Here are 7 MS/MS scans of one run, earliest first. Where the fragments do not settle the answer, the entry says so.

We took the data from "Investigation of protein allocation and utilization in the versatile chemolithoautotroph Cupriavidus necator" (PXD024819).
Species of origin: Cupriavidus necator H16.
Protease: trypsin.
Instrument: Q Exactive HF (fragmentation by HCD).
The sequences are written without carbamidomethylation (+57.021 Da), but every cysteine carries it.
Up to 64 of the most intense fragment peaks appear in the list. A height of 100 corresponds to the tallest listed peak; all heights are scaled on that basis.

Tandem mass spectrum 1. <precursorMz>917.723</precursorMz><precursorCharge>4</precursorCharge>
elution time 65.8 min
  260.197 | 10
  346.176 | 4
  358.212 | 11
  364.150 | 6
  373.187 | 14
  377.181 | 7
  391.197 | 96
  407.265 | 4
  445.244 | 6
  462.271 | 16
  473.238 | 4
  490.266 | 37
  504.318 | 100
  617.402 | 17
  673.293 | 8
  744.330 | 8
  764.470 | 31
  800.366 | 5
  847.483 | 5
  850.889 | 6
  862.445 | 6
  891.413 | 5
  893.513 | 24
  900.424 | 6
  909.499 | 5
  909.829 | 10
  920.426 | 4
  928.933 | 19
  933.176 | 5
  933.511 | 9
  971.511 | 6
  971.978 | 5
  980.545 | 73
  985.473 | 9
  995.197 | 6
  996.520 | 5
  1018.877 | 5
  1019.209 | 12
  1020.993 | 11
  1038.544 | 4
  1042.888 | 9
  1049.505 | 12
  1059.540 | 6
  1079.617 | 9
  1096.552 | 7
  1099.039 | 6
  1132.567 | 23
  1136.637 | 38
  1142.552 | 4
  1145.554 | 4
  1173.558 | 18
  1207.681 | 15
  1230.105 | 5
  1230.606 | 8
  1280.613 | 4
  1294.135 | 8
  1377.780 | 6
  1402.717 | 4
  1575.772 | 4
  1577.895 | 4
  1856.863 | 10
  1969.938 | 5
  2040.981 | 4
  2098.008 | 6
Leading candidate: INYVPFQGGGEASASIM[Oxidation]GGHVTVGIAGVSEFLPFIK isolated at M+2 (confidence 90%)
Modified residues: oxidation on M17; Measured neutral mass: 3666.863 Da (M+2 peak); Residues whose order the peaks leave open: I1-Y3, P5-Q7, G8-V21, T22-V23, I35-K36
Peak identities: 260.20: y2 +IK, 407.27: y3 +F, 504.32: y4 +P, 617.40: y5 +L, 764.47: y6 +F, 893.51: y7 +E, 980.55: y8 +S, 1079.62: y9 +V, 1136.64: y10 +G, 1207.68: y11 +A, 1377.78: y13 +GI, 1577.90: y15 +TV, 1402.72: y29^2, 1059.54: y32^3 +PFQ, 391.20: b3 +INY, 490.27: b4 +V, 862.45: b7 +PFQ, 1173.56: b24^2, 1230.11: b25^2 +I, 1294.14: b27^2 +AG, 373.19: b3-18, 473.24: b4-17, 462.27: a4, 358.21: int FLP, 364.15: int SEF, 377.18: int NYV, 1230.61: b25^2 isotope

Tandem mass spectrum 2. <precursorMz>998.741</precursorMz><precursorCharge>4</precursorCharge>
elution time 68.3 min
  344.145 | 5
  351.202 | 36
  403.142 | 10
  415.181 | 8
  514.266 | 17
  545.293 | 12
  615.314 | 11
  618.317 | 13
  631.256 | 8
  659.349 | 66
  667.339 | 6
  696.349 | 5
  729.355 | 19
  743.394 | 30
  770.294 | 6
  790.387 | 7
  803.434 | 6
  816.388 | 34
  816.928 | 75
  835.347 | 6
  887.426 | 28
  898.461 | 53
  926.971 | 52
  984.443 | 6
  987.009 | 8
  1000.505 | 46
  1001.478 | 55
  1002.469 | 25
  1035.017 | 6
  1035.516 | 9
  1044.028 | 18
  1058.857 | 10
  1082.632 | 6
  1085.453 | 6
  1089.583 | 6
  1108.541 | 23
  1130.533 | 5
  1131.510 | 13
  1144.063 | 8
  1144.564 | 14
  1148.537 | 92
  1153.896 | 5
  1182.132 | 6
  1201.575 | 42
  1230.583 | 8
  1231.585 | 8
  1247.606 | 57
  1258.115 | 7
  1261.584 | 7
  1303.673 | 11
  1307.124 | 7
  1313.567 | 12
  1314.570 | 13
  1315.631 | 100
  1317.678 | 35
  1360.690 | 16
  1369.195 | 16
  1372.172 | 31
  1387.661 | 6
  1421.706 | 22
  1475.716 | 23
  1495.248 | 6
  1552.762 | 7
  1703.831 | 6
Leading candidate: RQERPPLPDLDPAFYGFSEADLDIVFNASNTYFGK isolated at M+2 (confidence 99%)
Modified residues: none; Measured neutral mass: 3990.935 Da (M+2 peak); Residues whose order the peaks leave open: R1-D9, L10-D11, P12-A13, F33-K35
Peak identities: 351.20: y3 +FGK, 514.27: y4 +Y, 615.31: y5 +T, 729.36: y6 +N, 816.39: y7 +S, 887.43: y8 +A, 1001.48: y9 +N, 1148.54: y10 +F, 1247.61: y11 +V, 1360.69: y12 +I, 1475.72: y13 +D, 1703.83: y15 +DL, 1089.58: b9, 545.29: b9^2, 659.35: b11^2 +LD, 743.39: b13^2 +PA, 816.93: b14^2 +F, 898.46: b15^2 +Y, 926.97: b16^2 +G, 618.32: b16^3, 1000.51: b17^2 +F, 667.34: b17^3, 1044.03: b18^2 +S, 696.35: b18^3, 1108.54: b19^2 +E, 1144.06: b20^2 +A, 1201.58: b21^2 +D, 1258.12: b22^2 +L, 1315.63: b23^2 +D, 1372.17: b24^2 +I, 1421.71: b25^2 +V, 1495.25: b26^2 +F, 1058.86: b28^3 +NA, 984.44: y9-17, 1130.53: y10-18, 1131.51: y10-17, 1230.58: y11-17, 1035.02: b18-18^2, 1035.52: b18-17^2, 1307.12: b23-17^2, 344.15: int DLD, 415.18: int ADLD, 1144.56: b20^2 isotope, 1231.59: y11-17 isotope

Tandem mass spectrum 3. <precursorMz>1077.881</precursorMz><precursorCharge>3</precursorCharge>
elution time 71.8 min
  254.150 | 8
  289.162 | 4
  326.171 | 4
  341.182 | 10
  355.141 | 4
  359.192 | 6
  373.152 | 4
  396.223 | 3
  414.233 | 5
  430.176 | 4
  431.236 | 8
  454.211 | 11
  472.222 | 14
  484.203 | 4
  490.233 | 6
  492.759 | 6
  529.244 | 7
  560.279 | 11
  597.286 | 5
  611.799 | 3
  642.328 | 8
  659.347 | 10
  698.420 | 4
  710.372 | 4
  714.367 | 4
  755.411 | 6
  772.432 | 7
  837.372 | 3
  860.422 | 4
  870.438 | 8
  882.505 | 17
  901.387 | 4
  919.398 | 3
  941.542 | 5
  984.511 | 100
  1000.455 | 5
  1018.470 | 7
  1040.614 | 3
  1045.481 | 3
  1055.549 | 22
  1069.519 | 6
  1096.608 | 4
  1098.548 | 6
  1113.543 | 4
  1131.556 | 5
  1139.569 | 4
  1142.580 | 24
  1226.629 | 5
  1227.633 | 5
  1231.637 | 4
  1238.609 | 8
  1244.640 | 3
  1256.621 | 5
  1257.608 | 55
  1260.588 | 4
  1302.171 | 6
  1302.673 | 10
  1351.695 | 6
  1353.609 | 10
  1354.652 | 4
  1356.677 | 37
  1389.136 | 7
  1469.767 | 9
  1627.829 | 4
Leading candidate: ATVSMP[Oxidation]CTAVLIDLDGTLVDSAPDIVEAANR isolated at M+1 (confidence 70%) or ATVSM[Oxidation]PCTAVLIDLDGTLVDSAPDIVEAANR isolated at M+1 (confidence 20%)
Too few site-determining ions to place the modification firmly.
Measured neutral mass: 3230.621 Da (M+1 peak)
Peak identities for the first candidate: 289.16: y2 +NR, 431.24: y4 +AA, 560.28: y5 +E, 659.35: y6 +V, 772.43: y7 +I, 984.51: y9 +PD, 492.76: y9^2, 1055.55: y10 +A, 1142.58: y11 +S, 1257.61: y12 +D, 1356.68: y13 +V, 1469.77: y14 +L, 1627.83: y16 +GT, 359.19: b4, 490.23: b5 +M, 755.41: y7-17, 870.44: y8-17, 254.15: b3-18, 341.18: b4-18, 472.22: b5-18, 326.17: int PDI

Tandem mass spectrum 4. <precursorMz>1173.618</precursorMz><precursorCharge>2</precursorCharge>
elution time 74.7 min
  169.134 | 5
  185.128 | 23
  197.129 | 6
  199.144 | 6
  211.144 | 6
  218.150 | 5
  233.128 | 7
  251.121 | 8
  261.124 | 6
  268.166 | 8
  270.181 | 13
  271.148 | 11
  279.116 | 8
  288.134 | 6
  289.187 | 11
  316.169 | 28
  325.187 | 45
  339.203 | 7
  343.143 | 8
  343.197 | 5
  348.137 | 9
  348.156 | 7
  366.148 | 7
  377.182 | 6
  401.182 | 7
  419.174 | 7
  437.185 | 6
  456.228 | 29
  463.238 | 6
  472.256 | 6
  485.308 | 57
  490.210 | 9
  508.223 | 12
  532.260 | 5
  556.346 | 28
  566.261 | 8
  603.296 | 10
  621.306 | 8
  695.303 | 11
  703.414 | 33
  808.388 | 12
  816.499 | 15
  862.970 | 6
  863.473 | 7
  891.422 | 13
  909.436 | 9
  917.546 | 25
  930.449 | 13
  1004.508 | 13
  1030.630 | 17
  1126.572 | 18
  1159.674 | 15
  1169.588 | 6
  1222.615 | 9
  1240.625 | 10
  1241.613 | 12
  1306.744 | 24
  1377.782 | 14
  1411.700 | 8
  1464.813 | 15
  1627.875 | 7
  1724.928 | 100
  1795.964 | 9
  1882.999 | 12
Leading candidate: AIMFSAPYSAFELTIFAPVAAK isolated at M+1 (confidence 99%)
Modified residues: none; Measured neutral mass: 2345.221 Da (M+1 peak); Residues whose order the peaks leave open: A1-I2, P18-V19, A21-K22
Peak identities: 218.15: y2 +AK, 289.19: y3 +A, 485.31: y5 +PV, 556.35: y6 +A, 703.41: y7 +F, 816.50: y8 +I, 917.55: y9 +T, 1030.63: y10 +L, 1159.67: y11 +E, 1306.74: y12 +F, 1377.78: y13 +A, 1464.81: y14 +S, 1627.88: y15 +Y, 1724.93: y16 +P, 862.97: y16^2, 1795.96: y17 +A, 1883.00: y18 +S, 185.13: b2 +AI, 316.17: b3 +M, 463.24: b4 +F, 621.31: b6 +SA, 532.26: b5-18, 603.30: b6-18, 169.13: int PV-28, 197.13: int PV, 233.13: int PY-28, 251.12: int MF-28, 261.12: int PY, 268.17: int APV, 279.12: int MF, 339.20: int APVA, 348.14: int MFS-18, 348.16: int PYS, 366.15: int MFS, 437.19: int MFSA, 566.26: int PYSAF, 695.30: int PYSAFE, 863.47: y16^2 isotope

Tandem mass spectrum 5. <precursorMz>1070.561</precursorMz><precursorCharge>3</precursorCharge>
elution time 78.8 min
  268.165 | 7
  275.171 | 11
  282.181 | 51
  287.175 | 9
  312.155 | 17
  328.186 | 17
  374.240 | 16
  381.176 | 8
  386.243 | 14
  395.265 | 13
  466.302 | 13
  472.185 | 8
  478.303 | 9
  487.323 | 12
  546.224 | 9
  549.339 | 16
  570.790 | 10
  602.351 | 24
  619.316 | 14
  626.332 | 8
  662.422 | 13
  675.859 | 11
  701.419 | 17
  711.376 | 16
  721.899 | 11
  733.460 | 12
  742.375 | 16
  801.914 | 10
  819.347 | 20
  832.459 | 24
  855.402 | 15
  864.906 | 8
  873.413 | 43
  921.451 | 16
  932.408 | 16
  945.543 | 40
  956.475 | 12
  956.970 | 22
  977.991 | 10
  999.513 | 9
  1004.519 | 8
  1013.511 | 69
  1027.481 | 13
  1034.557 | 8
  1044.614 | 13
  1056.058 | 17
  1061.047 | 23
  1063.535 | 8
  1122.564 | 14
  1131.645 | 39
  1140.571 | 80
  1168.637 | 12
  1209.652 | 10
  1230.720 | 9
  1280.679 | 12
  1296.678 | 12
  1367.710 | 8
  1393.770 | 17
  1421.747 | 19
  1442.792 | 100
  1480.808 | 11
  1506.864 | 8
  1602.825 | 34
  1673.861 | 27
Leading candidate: VLDVGSGGGMPGLPLAIACPDVSVLMVDIVQK isolated at M+2 (confidence 90%)
Modified residues: only the fixed ones; Measured neutral mass: 3208.661 Da (M+2 peak); Residues whose order the peaks leave open: V1-D3, V4-G9, P11-G12, P14-A16, P20-D21, Q31-K32
Peak identities: 275.17: y2 +QK, 374.24: y3 +V, 487.32: y4 +I, 602.35: y5 +D, 701.42: y6 +V, 832.46: y7 +M, 945.54: y8 +L, 1044.61: y9 +V, 1131.65: y10 +S, 1230.72: y11 +V, 1442.79: y13 +PD, 721.90: y13^2, 1602.83: y14 +C, 801.91: y14^2, 1673.86: y15 +A, 1034.56: y19^2, 328.19: b3 +VLD, 742.38: b9, 873.41: b10 +M, 1027.48: b12 +PG, 1140.57: b13 +L, 1421.75: b16 +PLA, 855.40: b10-18, 1122.56: b13-18, 268.17: int PGL, 282.18: int PLA, 312.16: int PDV, 395.27: int LPLA, 466.30: int PLAIA, 472.19: int CPDV, 478.30: int PGLPL, 549.34: int PGLPLA, 626.33: int PLAIAC

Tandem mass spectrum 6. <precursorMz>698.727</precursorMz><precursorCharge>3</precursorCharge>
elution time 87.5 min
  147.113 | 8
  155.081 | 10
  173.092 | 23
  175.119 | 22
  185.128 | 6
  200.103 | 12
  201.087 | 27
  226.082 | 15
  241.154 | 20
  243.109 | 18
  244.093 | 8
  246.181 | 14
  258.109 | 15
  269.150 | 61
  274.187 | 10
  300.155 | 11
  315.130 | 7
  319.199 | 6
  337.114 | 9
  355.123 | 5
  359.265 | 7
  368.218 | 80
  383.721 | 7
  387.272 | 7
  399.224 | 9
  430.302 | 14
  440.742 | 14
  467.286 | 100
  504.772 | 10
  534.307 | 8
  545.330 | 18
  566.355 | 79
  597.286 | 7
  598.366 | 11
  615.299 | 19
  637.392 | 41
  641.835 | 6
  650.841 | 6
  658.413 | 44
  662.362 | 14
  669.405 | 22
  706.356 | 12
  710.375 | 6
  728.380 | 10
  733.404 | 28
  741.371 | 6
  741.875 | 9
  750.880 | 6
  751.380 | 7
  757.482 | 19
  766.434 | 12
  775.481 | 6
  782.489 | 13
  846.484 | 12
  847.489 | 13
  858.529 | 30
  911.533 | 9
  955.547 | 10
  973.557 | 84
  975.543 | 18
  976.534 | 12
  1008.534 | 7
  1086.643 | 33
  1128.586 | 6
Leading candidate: [Delta:H(2)C(2)]-IEVVVAENQLDTVLDAIVK (confidence 90%)
Modified residues: an acetaldehyde adduct on the N-terminus; Measured neutral mass: 2093.159 Da; Residues whose order the peaks leave open: I1-E2, N8-Q9
Peak identities: 147.11: y1 +K, 246.18: y2 +V, 359.27: y3 +I, 430.30: y4 +A, 545.33: y5 +D, 658.41: y6 +L, 757.48: y7 +V, 858.53: y8 +T, 973.56: y9 +D, 1086.64: y10 +L, 269.15: b2 +[Delta:H(2)C(2)]-IE, 368.22: b3 +V, 467.29: b4 +V, 566.36: b5 +V, 637.39: b6 +A, 766.43: b7 +E, 1008.53: b9 +NQ, 955.55: y9-18, 241.15: a2, 173.09: int AE-28, 185.13: int AI, 201.09: int AE, 226.08: int EN-18, 243.11: int NQ, 244.09: int EN, 300.16: int VAE, 315.13: int AEN, 399.22: int VVAE

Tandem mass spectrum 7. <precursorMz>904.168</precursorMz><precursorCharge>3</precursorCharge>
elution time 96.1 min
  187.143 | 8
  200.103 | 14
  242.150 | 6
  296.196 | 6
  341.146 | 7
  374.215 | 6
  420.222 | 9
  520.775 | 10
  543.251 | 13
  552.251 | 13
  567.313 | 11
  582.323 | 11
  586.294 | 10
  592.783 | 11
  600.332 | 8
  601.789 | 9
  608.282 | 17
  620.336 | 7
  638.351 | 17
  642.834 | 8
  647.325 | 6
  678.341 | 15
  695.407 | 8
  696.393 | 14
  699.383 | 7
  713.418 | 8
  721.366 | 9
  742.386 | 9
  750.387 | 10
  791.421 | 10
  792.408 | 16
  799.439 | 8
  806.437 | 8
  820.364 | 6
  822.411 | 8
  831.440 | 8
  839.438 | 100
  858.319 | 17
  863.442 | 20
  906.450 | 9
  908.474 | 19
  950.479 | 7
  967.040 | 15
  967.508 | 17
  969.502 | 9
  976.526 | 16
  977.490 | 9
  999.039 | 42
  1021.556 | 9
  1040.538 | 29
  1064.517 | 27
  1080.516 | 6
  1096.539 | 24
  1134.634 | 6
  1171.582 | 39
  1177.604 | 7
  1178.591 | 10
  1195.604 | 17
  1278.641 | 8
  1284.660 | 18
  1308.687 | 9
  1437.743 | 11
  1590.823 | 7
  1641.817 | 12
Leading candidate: SALNTLLPPLVTGLDDIIAALSM[Oxidation]AQR isolated at M+1 (confidence 90%)
Modified residues: oxidation on M23; Measured neutral mass: 2709.482 Da (M+1 peak); Residues whose order the peaks leave open: S1-L6, P8-V11, T12-I17, S22-M23, A24-R26
Peak identities: 374.22: y3 +AQR, 608.28: y5 +SM[Oxidation], 721.37: y6 +L, 792.41: y7 +A, 863.44: y8 +A, 976.53: y9 +I, 1590.82: y15, 999.04: y19^2, 600.33: b6, 713.42: b7 +L, 799.44: y8-64, 967.04: y19-64^2, 582.32: b6-18, 695.41: b7-18, 696.39: b7-17